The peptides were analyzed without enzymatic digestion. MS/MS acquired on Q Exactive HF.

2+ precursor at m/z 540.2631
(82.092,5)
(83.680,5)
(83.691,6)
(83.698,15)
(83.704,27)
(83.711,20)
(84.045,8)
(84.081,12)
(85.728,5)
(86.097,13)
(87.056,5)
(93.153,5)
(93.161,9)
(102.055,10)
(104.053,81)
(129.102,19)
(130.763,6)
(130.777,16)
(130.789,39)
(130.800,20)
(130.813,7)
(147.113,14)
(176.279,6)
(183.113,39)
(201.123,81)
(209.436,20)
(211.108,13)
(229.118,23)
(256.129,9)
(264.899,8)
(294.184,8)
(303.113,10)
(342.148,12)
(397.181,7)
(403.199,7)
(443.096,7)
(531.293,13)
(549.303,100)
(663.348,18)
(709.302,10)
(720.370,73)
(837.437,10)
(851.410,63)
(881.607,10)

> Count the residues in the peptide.
Residue count: 10.

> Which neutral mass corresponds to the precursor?
1078.512 Da, where the mass equals 2 times (m/z − 1.00728).

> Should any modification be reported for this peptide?
No modifications to list.

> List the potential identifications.
EVMGNPGTFK (prob. 0.99)

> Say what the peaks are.
549.30 y5
201.12 a2
104.05 imm(M)
720.37 y7
851.41 y8
229.12 b2
129.10 y1-H2O
663.35 y6
147.11 y1
211.11 b2-H2O
531.29 y5-H2O
84.08 imm(K-NH3)
342.15 b3-H2O
102.06 a1
303.11 internal-MGN
256.13 internal-PGT
294.18 y2
84.05 imm(E-H2O)
403.20 internal-PGTF
87.06 imm(N)

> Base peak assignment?
The signal at m/z 549.303 corresponds to y5, namely the last 5 residues (PGTFK), charge 1+.

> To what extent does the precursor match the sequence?
Taking 540.2631 as the calculated m/z, the error equals -0.1 ppm.